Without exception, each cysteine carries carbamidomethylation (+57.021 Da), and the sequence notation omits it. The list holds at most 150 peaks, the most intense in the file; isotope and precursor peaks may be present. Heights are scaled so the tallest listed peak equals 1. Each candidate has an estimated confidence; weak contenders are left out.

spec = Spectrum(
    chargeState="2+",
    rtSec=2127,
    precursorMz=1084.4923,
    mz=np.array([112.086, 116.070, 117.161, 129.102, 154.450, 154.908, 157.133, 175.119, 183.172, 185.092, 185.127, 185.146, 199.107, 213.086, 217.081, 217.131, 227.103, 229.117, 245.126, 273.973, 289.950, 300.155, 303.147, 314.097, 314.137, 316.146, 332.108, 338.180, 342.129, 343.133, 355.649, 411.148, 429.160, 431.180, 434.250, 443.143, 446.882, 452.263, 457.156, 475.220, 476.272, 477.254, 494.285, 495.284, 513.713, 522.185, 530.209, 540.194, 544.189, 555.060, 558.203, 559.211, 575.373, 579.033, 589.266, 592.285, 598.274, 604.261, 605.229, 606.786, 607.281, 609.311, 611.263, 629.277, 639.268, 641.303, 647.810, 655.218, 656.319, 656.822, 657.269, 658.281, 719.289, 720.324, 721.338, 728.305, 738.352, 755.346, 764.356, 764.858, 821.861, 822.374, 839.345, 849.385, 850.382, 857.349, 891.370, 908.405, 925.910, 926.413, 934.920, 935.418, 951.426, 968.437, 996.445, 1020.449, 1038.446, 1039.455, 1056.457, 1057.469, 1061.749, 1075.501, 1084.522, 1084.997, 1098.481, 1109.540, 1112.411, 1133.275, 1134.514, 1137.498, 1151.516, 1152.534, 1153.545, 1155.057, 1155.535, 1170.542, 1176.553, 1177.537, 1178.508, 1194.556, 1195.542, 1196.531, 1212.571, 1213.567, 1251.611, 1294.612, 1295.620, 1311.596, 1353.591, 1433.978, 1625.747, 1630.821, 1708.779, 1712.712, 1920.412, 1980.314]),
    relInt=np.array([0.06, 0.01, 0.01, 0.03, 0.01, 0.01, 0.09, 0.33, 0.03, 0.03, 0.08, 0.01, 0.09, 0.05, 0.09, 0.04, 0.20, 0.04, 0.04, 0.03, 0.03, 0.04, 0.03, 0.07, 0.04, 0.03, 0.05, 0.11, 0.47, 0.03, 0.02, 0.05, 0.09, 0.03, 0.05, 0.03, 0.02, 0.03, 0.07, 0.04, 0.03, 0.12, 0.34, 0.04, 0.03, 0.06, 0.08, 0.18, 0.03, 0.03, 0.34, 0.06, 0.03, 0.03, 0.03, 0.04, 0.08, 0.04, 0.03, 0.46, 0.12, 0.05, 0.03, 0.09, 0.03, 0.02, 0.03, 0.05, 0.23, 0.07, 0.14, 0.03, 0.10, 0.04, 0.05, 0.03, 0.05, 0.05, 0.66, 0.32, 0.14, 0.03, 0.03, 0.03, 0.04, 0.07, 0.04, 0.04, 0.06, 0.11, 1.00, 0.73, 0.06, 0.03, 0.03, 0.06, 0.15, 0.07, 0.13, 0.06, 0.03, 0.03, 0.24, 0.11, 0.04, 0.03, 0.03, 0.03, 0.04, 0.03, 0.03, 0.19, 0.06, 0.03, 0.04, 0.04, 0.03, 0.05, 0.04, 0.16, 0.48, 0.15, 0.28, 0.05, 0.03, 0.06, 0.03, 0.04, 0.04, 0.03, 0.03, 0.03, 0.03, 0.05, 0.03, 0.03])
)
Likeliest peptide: ALDPEDSEVPFTEEDYRR
Estimated probability: 99%
Elemental formula: C93H138N24O36
Theoretical neutral mass: 2166.9706 Da
Precursor mass error: -0.2 ppm
Share of listed intensity explained: 70%
Cleavages seen: 12 of 17
Precursor neutral mass: 2166.970 Da
Order taken from the database: A1-L2, P4-E5, P10-F11, T12-E13, Y16-R17
Fragment ions: 175.119: y1+ +R, 494.285: y3+ +YR, 609.311: y4+ +D, 738.352: y5+ +E, 968.437: y7+ +TE, 1212.571: y9+ +PF, 606.786: y9++, 656.319: y10++ +V, 764.356: y12++ +SE, 821.861: y13++ +D, 934.920: y15++ +PE, 185.127: b2+ +AL, 300.155: b3+ +D, 728.305: b7+, 857.349: b8+ +E, 476.272: y3-H2O+, 477.254: y3-NH3+, 592.285: y4-NH3+, 849.385: y6-H2O+, 850.382: y6-NH3+, 951.426: y7-NH3+, 1098.481: y8-NH3+, 1194.556: y9-H2O+, 1195.542: y9-NH3+, 598.274: y9-NH3++, 1294.612: y10-NH3+, 647.810: y10-NH3++, 755.346: y12-H2O++, 925.910: y15-H2O++, 926.413: y15-NH3++, 839.345: b8-H2O+, 157.133: a2+, 1075.501: precursor-H2O++, 185.092: int(DP-CO), 199.107: int(PE-CO), 213.086: int(DP), 217.081: int(SE), 217.131: int(PF-CO), 227.103: int(PE), 229.117: int(LD), 245.126: int(PF), 314.097: int(EDS-H2O), 332.108: int(EDS), 342.129: int(DPE), 429.160: int(PEDS), 431.180: int(DSEV), 457.156: int(DPED), 475.220: int(PFTE), 558.203: int(PEDSE), 604.261: int(PFTEE), 657.269: int(PEDSEV), 719.289: int(PFTEED), 112.086: imm. R-NH3, 343.133: int(DPE) 13C, 495.284: y3+ 13C, 559.211: int(PEDSE) 13C, 656.822: y10++ 13C, 764.858: y12++ 13C, 935.418: y15++ 13C, 1213.567: y9+ 13C, 1295.620: y10-NH3+ 13C

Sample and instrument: Sample conditions: run type: standard. The technique used to fragment the peptides was HCD. The sample consists of synthetic peptides.